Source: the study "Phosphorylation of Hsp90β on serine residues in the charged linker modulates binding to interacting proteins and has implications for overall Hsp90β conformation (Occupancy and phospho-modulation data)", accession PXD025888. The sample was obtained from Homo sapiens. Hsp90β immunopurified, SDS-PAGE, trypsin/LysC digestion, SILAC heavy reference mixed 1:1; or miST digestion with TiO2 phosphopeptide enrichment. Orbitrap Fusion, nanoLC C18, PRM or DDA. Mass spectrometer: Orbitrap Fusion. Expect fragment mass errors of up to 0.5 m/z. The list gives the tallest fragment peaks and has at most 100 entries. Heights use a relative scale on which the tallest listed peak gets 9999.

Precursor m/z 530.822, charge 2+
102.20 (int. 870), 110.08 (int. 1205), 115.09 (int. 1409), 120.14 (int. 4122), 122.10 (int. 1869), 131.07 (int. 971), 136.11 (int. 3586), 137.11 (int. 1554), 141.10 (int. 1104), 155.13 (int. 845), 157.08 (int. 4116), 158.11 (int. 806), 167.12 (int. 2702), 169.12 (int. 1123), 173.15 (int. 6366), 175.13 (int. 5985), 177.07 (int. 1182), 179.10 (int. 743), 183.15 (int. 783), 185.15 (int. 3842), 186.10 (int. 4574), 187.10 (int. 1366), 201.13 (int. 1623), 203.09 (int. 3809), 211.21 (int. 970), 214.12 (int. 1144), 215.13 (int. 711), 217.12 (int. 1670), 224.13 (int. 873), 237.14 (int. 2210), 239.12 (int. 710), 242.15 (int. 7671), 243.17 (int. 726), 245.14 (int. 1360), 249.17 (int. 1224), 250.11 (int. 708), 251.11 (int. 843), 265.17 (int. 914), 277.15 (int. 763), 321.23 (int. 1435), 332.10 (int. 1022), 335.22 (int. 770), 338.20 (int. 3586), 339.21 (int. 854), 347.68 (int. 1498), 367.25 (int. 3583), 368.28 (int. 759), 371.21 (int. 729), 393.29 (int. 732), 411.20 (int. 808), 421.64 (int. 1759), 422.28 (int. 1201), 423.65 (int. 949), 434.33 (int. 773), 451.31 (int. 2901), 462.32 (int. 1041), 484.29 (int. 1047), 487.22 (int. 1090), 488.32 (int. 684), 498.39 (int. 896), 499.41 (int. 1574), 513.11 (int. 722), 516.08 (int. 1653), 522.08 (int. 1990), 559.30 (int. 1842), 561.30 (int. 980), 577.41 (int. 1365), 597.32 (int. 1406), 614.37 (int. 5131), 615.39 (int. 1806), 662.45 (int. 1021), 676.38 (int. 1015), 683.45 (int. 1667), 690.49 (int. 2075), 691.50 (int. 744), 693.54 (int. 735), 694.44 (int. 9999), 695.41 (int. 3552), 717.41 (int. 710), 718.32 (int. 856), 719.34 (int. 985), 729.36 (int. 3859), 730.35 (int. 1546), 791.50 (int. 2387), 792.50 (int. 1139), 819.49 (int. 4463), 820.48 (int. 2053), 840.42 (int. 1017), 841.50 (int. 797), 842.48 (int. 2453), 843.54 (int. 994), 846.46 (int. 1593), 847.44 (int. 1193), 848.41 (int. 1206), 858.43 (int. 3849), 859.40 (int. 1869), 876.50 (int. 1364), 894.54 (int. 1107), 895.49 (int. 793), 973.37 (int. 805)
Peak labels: 185.15 y1 +R(+10); 242.15 y2 +G; 371.21 y3 +E; 484.29 y4 +L; 597.32 y5 +L; 694.44 y6 +P; 347.68 y6++; 201.13 b2 +SI; 367.25 b3 +R(+10); 577.41 b5 +PL; 690.49 b6 +L; 819.49 b7 +E; 876.50 b8 +G; 167.12 y1-H2O; 224.13 y2-H2O; 676.38 y6-H2O; 842.48 y7-H2O; 183.15 b2-H2O; 173.15 a2; 522.08 parent-H2O++; 368.28 b3 isotope; 691.50 b6 isotope; 695.41 y6 isotope; 820.48 b7 isotope
Proposed sequence: SIR(+10)PLLEGR(+10)
Match confidence: very high
Runners-up: none
Modified residues: a heavy SILAC label on R3 and a heavy SILAC label on R9 | Formula: C33[13C]12H81N7[15N]8O13 | Calculated mass: 1059.6304 Da | Share of listed intensity explained: 35% | Bonds covered: 7 of 8 | Source protein: ATP-dependent RNA helicase DDX18 (DDX18, Q9NVP1) | Taxon: Homo sapiens | Neutral mass: 1059.629 Da | Residues the ladder does not order: S1-I2